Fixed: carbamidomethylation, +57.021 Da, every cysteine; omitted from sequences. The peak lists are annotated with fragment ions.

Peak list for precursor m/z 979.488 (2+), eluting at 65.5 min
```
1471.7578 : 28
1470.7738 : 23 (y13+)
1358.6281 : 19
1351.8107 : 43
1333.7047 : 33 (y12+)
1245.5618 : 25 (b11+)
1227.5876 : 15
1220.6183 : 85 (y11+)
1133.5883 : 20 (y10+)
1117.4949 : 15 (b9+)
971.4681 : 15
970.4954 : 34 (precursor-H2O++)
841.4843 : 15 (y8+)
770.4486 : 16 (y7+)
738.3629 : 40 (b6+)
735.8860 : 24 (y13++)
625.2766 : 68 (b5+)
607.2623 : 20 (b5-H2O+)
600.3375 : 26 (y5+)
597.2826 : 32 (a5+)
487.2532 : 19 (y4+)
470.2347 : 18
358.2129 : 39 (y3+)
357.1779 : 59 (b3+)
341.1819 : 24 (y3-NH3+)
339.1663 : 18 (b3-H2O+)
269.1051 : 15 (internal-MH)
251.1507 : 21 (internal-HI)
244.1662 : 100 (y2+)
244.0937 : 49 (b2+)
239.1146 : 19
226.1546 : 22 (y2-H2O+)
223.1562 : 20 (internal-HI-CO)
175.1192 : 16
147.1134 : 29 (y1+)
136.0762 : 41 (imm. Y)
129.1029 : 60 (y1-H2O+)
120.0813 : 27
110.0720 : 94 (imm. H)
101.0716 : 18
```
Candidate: ENLMHISYEAGILENPK (prob. 99%)
Elemental formula: C86H136N22O28S | Intensity explained: 83% | Bond coverage: 14 of 16 | From protein: Argininosuccinate synthase (ASS1, P00966) | Precursor neutral mass: 1956.961 Da | Residues whose order the peaks leave open: E1-N2, Y8-E9

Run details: Sample origin: Homo sapiens. The sample: material: liver tissue; method: LC-MS/MS, Q Exactive HF. Fragmented using HCD.